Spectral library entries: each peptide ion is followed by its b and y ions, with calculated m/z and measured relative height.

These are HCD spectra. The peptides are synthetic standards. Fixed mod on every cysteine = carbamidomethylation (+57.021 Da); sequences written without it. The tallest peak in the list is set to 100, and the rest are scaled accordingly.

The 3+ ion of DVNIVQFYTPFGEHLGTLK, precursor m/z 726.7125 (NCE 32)
<peaks>
147.113 (4) y1
215.103 (46) b2
260.197 (3) y2
329.146 (100) b3
334.708 (1) y6^2
361.245 (2) y3
418.266 (9) y4
427.740 (1) y8^2
442.230 (29) b4
501.274 (4) y9^2
531.350 (6) y5
541.298 (6) b5
549.801 (41) y10^2
600.325 (14) y11^2
668.409 (11) y6
681.856 (3) y12^2
755.390 (6) y13^2
797.452 (2) y7
816.425 (2) b7
819.420 (3) y14^2
824.394 (1) b14^2
854.473 (14) y8
868.954 (5) y15^2
925.496 (1) y16^2
982.517 (1) y17^2
1001.541 (8) y9
1098.594 (66) y10
1199.642 (19) y11
1362.705 (14) y12
1509.774 (9) y13
1637.832 (1) y14
</peaks>

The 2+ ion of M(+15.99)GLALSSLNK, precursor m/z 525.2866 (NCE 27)
<peaks>
147.113 (6) y1
205.064 (34) b2
261.156 (12) y2
318.148 (73) b3
331.198 (1) y6^2
366.716 (1) y7^2
374.240 (4) y3
389.185 (20) b4
423.258 (1) y8^2
461.272 (11) y4
502.269 (7) b5
548.304 (45) y5
589.301 (2) b6
661.388 (44) y6
676.333 (1) b7
732.425 (100) y7
789.417 (1) b8
845.509 (14) y8
902.531 (13) y9
</peaks>

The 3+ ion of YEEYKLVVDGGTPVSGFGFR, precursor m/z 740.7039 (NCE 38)
<peaks>
175.119 (19) y1
293.113 (36) b2
322.187 (2) y2
379.209 (7) y3
422.156 (27) b3
433.730 (10) y8^2
463.237 (1) b7^2
526.277 (7) y4
583.299 (23) y5
585.219 (5) b4
670.331 (100) y6
713.314 (3) b5
769.399 (35) y7
826.398 (12) b6
866.452 (81) y8
925.467 (7) b7
967.500 (2) y9
1024.521 (4) y10
1024.535 (4) b8
1081.542 (5) y11
1196.569 (4) y12
1196.583 (4) b10
1253.605 (1) b11
1295.638 (2) y13
1507.790 (1) y15
</peaks>

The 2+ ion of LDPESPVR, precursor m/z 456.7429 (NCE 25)
<peaks>
175.119 (1) y1
229.118 (9) b2
342.687 (100) y6^2
371.240 (1) y3
400.201 (3) y7^2
455.214 (1) b4
458.272 (9) y4
542.246 (1) b5
587.315 (5) y5
684.367 (26) y6
799.394 (2) y7
</peaks>

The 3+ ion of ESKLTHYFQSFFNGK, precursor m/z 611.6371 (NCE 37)
<peaks>
147.113 (43) y1
204.134 (100) y2
217.082 (3) b2
233.126 (2) y4^2
318.177 (64) y3
348.687 (10) b6^2
430.219 (15) b7^2
458.261 (4) b4
465.246 (55) y4
559.309 (4) b5
567.783 (3) b9^2
611.299 (18) b10^2
612.314 (31) y5
637.801 (11) y10^2
688.325 (3) y11^2
696.367 (34) b6
699.346 (68) y6
744.867 (4) y12^2
827.405 (24) y7
859.431 (13) b7
974.473 (36) y8
1006.499 (3) b8
1137.536 (19) y9
</peaks>

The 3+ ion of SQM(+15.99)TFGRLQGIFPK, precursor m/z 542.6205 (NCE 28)
<peaks>
147.113 (8) y1
216.098 (38) b2
244.166 (21) y2
363.133 (4) b3
391.234 (6) y3
508.306 (16) y9^2
533.261 (6) b9^2
561.340 (5) y5
561.772 (1) b10^2
581.840 (28) y10^2
618.314 (2) b11^2
632.364 (49) y11^2
705.882 (100) y12^2
740.374 (2) b13^2
769.911 (2) y13^2
</peaks>

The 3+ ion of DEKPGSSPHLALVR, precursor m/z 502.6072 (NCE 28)
<peaks>
175.119 (2) y1
245.077 (3) b2
274.187 (1) y2
354.729 (2) y6^2
373.172 (1) b3
387.271 (2) y3
403.256 (4) y7^2
446.772 (1) y8^2
468.215 (7) b9^2
470.225 (1) b4
490.288 (2) y9^2
518.799 (6) y10^2
524.757 (2) b10^2
560.275 (1) b11^2
567.325 (100) y11^2
571.393 (10) y5
616.817 (1) b12^2
631.372 (7) y12^2
701.310 (1) b7
708.452 (2) y6
798.363 (1) b8
805.504 (6) y7
892.536 (1) y8
935.422 (1) b9
979.568 (1) y9
1036.590 (2) y10
</peaks>